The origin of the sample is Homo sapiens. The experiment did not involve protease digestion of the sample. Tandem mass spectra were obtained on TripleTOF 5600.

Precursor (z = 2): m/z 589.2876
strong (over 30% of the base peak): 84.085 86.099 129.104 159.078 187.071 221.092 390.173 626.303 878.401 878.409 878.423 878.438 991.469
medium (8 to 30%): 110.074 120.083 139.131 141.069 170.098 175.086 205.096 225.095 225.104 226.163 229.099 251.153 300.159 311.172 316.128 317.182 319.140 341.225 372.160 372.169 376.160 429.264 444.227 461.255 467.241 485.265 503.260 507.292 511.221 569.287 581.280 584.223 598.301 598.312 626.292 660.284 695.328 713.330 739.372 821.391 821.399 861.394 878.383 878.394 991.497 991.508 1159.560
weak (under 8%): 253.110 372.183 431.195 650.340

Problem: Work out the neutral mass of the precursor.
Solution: Taking the proton mass 1.00728 off the m/z and then multiplying by 2 gives 1176.561 Da.

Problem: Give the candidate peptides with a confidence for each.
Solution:
#1 GELGGNFLHSF (near certain, 99%)

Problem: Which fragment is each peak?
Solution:
* 86.099 = Imm-L/I
* 187.071 = b2
* 390.173 = y3
* 878.409 = y8
* 159.078 = a2
* 503.260 = y4
* 991.497 = y9
* 110.074 = Imm-H
* 300.159 = b3
* 120.083 = Imm-F
* 372.169 = y3-H2O
* 376.160 = int(GGNF)
* 861.394 = y8-NH3
* 511.221 = b6-NH3
* 319.140 = int(GNF)
* 821.391 = y7
* 650.340 = y5
* 431.195 = y8-NH3++

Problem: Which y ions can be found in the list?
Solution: y3, y4, y5, y7, y8 and y9.

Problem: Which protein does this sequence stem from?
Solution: Single-stranded DNA-binding protein 3 (SSBP3, Q9BWW4), residues 365 to 375.